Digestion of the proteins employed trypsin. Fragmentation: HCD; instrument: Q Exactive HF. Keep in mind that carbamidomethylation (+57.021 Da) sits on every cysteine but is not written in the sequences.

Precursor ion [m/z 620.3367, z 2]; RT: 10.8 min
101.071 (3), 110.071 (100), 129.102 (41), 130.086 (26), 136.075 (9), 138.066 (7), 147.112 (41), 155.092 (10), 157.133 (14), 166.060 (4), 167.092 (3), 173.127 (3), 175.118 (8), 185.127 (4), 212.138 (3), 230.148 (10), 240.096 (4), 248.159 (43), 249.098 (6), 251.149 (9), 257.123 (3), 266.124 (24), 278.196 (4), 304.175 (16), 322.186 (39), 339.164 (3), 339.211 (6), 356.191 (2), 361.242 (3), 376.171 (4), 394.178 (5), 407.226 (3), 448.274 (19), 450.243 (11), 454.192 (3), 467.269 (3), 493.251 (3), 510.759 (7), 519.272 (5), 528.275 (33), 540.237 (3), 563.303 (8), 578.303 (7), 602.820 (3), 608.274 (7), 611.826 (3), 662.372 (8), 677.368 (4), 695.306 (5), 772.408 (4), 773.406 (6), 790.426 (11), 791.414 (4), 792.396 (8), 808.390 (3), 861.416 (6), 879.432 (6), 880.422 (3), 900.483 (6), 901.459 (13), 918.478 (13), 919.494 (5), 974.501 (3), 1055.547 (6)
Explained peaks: y1 +K (147.112); y2 +T (248.159); y3 +L (361.242); y4 +S (448.274); y5 +D (563.303); y6 +V (662.372); y7 +Q (790.426); y8 +Q (918.478); y9 +H (1055.547); y9(2+) (528.275); b2 +AL (185.127); b3 +H (322.186); b4 +Q (450.243); b5 +Q (578.303); b6 +V (677.368); b7 +D (792.396); b8 +S (879.432); y1-H2O (129.102); y1-NH3 (130.086); y2-H2O (230.148); y7-NH3 (773.406); y8-H2O (900.483); y8-NH3 (901.459); y9-H2O(2+) (519.272); b3-H2O (304.175); b8-H2O (861.416); b9-H2O (974.501); a2 (157.133); parent-NH3(2+) (611.826); int. LH (251.149); int. QQ (257.123); int. HQ (266.124); int. QQV (356.191); int. HQQV (493.251); immonium Q (101.071); immonium H (110.071)
Putative peptide: ALHQQVDSLTK (confidence 99%)
PTMs: none
Formula: C53H90N16O18
Precursor error: -2.5 ppm
Explained intensity: 81%
Backbone bonds with an ion: 9 of 10
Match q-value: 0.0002
Neutral mass: 1238.659 Da
Order not fixed by the main ion series: A1-L2